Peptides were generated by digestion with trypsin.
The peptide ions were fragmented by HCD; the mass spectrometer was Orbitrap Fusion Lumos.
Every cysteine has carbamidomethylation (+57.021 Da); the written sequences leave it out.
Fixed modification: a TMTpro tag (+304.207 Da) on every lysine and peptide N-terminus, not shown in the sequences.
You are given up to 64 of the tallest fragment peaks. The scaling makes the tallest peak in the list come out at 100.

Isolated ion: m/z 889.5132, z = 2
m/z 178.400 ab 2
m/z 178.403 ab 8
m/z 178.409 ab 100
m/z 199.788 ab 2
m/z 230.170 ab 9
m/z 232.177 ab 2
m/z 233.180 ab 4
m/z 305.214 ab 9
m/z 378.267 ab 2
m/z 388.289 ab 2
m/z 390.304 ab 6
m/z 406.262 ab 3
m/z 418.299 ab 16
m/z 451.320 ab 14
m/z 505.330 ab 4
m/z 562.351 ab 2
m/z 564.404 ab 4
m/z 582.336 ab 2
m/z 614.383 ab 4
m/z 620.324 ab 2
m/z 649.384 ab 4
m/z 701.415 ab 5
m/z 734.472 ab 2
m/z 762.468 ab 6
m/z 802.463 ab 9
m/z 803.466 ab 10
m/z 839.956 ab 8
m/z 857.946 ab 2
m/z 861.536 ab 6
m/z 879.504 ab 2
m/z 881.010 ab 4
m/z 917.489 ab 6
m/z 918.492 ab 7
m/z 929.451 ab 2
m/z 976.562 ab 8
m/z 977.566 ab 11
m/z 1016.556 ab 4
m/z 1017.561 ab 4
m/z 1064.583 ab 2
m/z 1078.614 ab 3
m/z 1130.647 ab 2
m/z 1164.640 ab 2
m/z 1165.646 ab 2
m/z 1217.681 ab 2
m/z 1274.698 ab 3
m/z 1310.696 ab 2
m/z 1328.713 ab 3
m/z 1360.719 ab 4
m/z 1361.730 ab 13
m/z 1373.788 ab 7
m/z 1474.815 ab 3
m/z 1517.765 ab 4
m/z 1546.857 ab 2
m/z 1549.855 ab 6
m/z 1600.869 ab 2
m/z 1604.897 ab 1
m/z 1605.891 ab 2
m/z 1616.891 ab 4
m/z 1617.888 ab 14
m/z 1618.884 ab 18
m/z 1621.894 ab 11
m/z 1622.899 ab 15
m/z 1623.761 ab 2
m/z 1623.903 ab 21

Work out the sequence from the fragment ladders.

For precursor m/z 889.5132 and charge 2+: neutral mass 1777.012 Da.

Stepping through the y ions from the C-terminus, beginning from water plus a proton (19.018):
y1 451.320: +432.302 = K(+304.21)
y2 614.383: +163.063 = Y
y3 701.415: +87.032 = S
y4 802.463: +101.048 = T
y5 917.489: +115.026 = D
y6 1016.556: +99.067 = V
y(n) 1360.719: +344.163 = a stretch of undetermined residues
Between the last y ion and the whole peptide (MH+): 417.30 = L/I with the terminal +304.21

b series from the N-terminal end, starting value H+ (1.007):
b1 418.299: +417.292 = L/I with the terminal +304.21
b2 505.330: +87.031 = S
b3 562.351: +57.021 = G
b4 649.384: +87.033 = S
b5 762.468: +113.084 = L/I
b6 861.536: +99.068 = V
b7 976.562: +115.026 = D
b9 1164.640: +188.078 = possibly G + M, or S + T
Delta mass, final b ion to full peptide (MH+ minus water): 595.37 = possibly K(+304.21) + Y

Sequence matched: ISGSLVDTSYK (theoretical mass 1777.012 Da). The steps do not tell L from I, so the letters chosen there are not shown by the ladders.

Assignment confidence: secure
Peak identities: 451.320 y1 +K, 614.383 y2 +Y, 701.415 y3 +S, 802.463 y4 +T, 917.489 y5 +D, 1016.556 y6 +V, 1360.719 y10, 418.299 b1 +I, 505.330 b2 +S, 562.351 b3 +G, 649.384 b4 +S, 762.468 b5 +L, 861.536 b6 +V, 976.562 b7 +D, 1164.640 b9 +TS, 390.304 a1, 734.472 a5, 305.214 intact tag, 918.492 y5 isotope, 1017.561 y6 isotope, 1165.646 b9 isotope